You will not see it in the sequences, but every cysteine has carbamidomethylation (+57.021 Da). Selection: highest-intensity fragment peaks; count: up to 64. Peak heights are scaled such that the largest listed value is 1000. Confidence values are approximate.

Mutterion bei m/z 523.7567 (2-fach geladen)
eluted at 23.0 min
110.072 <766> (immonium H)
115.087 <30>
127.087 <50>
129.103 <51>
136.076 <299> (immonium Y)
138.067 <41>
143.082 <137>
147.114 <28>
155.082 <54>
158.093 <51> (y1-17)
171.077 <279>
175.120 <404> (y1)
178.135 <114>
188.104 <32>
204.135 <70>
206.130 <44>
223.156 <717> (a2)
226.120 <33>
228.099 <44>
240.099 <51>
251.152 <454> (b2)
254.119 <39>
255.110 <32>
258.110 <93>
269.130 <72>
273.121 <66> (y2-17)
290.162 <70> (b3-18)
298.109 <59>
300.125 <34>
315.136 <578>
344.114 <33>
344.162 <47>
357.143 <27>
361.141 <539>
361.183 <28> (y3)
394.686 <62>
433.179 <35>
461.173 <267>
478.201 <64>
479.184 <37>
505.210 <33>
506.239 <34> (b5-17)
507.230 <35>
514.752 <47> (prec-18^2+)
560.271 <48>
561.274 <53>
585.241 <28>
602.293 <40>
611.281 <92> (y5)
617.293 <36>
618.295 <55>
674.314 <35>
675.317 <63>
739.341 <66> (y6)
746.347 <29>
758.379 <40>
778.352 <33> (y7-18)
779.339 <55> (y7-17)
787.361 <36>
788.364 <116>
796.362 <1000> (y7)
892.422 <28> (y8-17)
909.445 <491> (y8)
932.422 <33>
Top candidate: HLGQSYADR
P(correct): 0.99
Chemical formula: C44H67N15O15
Matched intensity: 56%
Bond coverage: 6 of 8
Protein match: Collagen alpha-1(III) chain (COL3A1, P02461)
Protein's organism: Homo sapiens
Precursor neutral mass: 1045.499 Da

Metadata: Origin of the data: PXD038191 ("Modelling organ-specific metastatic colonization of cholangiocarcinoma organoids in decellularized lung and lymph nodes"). Sample species: Homo sapiens. Sample conditions: material: decellularized lung tissue. Protease used: trypsin. Data were collected with HCD fragmentation on Orbitrap Fusion Lumos.